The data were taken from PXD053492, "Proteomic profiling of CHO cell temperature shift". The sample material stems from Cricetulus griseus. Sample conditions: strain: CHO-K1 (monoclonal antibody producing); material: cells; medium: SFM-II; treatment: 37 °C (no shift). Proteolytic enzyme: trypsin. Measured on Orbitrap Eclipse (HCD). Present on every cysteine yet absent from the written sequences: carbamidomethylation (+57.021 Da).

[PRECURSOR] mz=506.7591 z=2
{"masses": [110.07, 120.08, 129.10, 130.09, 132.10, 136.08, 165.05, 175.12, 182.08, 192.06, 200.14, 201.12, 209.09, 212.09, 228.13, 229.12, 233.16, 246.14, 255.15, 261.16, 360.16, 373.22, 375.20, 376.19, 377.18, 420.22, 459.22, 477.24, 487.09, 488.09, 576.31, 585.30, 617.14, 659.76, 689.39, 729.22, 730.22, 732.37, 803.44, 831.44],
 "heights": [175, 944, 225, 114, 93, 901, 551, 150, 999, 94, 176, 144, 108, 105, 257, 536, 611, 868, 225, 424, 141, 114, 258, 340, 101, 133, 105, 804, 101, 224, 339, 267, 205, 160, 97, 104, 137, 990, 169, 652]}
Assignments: 182.08 is y1 +Y | 373.22 is b3 +KPF | 585.30 is b5 +PD | 732.37 is b6 +F | 831.44 is b7 +V | 803.44 is a7 | 360.16 is internal FPD | 459.22 is internal PDFV | 120.08 is immonium F | 136.08 is immonium Y
First choice: KPFPDFVY [fairly confident]
Modifications: none
Error: -2.9 ppm
Cleavages seen: 4 of 7
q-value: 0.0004
From protein: Dihydropyrimidinase-related protein 2 (Dpysl2, A0A9J7HDF5)
Species: Cricetulus griseus
Precursor neutral mass: 1011.504 Da